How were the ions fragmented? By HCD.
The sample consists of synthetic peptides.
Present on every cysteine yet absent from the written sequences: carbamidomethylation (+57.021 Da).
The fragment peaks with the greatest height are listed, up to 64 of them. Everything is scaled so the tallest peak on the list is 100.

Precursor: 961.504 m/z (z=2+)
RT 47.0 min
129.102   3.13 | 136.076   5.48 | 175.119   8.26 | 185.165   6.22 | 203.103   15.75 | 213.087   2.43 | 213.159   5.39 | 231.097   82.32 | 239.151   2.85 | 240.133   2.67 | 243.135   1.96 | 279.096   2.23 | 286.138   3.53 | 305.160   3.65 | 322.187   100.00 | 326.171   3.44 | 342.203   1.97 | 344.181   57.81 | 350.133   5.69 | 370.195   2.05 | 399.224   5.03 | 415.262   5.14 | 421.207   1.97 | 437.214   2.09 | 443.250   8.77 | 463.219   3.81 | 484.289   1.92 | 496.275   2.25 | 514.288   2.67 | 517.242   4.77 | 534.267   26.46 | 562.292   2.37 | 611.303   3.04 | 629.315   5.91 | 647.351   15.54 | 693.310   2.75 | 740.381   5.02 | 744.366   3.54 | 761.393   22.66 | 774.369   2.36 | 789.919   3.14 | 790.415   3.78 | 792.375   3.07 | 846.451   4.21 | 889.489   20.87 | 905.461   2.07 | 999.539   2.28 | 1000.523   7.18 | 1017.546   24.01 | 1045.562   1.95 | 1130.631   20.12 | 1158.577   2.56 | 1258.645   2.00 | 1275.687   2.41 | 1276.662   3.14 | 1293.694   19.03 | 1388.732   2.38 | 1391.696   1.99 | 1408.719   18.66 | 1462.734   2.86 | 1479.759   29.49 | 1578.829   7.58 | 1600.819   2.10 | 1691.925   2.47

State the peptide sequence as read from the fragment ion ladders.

Precursor: m/z 961.504; charge: 2+; neutral mass: 1920.993 Da.

For the y series, read from the C-terminus and start from water plus a proton (19.018):
y1 175.119: +156.101 = R
y2 322.187: +147.068 = F
y3 437.214: +115.027 = D
y4 534.267: +97.053 = P
y5 647.351: +113.084 = L/I
y6 761.393: +114.042 = N
y7 889.489: +128.096 = K
y8 1017.546: +128.057 = Q
y9 1130.631: +113.085 = L/I
y10 1293.694: +163.063 = Y
y11 1408.719: +115.025 = D
y12 1479.759: +71.040 = A
y13 1578.829: +99.070 = V
y14 1691.925: +113.096 = L/I
Step from the last y ion to MH+: 230.08 = possibly E + T

b series from the N-terminal end, starting value H+ (1.007):
b2 231.097: +230.090 = possibly E + T, or M + V
b3 344.181: +113.084 = L/I
b4 443.250: +99.069 = V
b5 514.288: +71.038 = A
b6 629.315: +115.027 = D
b7 792.375: +163.060 = Y
b8 905.461: +113.086 = L/I
b? 1388.732: +483.271 = a stretch of undetermined residues
b? 1600.819: +212.087 = possibly D + P
The whole peptide (MH+ - H2O) lies 303.17 above the last b ion, matching possibly F + R

The steps fix {230.090}LVADYLQKNLPDFR, where a mass stands for residues that they leave open. Each L may be isoleucine.

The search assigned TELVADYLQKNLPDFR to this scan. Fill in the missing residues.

TE weighs 230.090, for the gap of 230.090.
Its calculated mass is 1920.995 Da, and the precursor gives 1920.993.

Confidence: 99%
Assigned peaks:
136.076: immonium Y
175.119: y1
185.165: int(LV-28)
203.103: a2
213.087: b2-18
213.159: int(LV)
231.097: b2
243.135: int(EL)
279.096: int(DY)
286.138: int(VAD)
305.160: y2-17
322.187: y2
326.171: b3-18
342.203: int(ELV)
344.181: b3
350.133: int(ADY)
399.224: int(LVAD)
437.214: y3
443.250: b4
463.219: int(ADYL)
484.289: int(LQKN)
496.275: b5-18
514.288: b5
517.242: y4-17
534.267: y4
611.303: b6-18
629.315: b6
647.351: y5
740.381: y12^2+
744.366: y6-17
761.393: y6
774.369: b7-18
789.919: y13^2+
790.415: y13^2+ isotope
792.375: b7
846.451: y14^2+
889.489: y7
905.461: b8
999.539: y8-18
1000.523: y8-17
1017.546: y8
1130.631: y9
1275.687: y10-18
1276.662: y10-17
1293.694: y10
1388.732: b12
1391.696: y11-17
1408.719: y11
1462.734: y12-17
1479.759: y12
1578.829: y13
1600.819: b14
1691.925: y14